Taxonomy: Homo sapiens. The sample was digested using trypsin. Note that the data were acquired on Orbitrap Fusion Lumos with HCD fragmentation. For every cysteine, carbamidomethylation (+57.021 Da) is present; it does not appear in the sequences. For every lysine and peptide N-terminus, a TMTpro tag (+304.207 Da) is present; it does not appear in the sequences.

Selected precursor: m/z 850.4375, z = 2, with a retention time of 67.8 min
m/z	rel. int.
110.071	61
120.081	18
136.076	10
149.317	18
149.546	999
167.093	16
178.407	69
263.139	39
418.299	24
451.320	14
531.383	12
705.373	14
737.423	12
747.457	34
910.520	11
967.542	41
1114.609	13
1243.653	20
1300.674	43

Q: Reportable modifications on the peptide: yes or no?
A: The answer is no.

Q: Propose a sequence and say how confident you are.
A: ILTDYGFEGHPF
Probability: 99%

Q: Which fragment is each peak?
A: {"110.071": "Imm-H", "120.081": "Imm-F", "136.076": "Imm-Y", "263.139": "y2", "418.299": "b1", "531.383": "b2", "747.457": "b4", "910.520": "b5", "967.542": "b6", "1114.609": "b7", "1243.653": "b8", "1300.674": "b9"}

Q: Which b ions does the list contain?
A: b1, b2, b4, b5, b6, b7, b8 and b9.

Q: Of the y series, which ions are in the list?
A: y2.

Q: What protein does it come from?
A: NADH dehydrogenase [ubiquinone] iron-sulfur protein 3, mitochondrial (NDUFS3, O75489), residues 187 to 198.

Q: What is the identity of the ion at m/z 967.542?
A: For m/z 967.542, the assignment is b6: the first 6 residues (ILTDYG), charge 1+.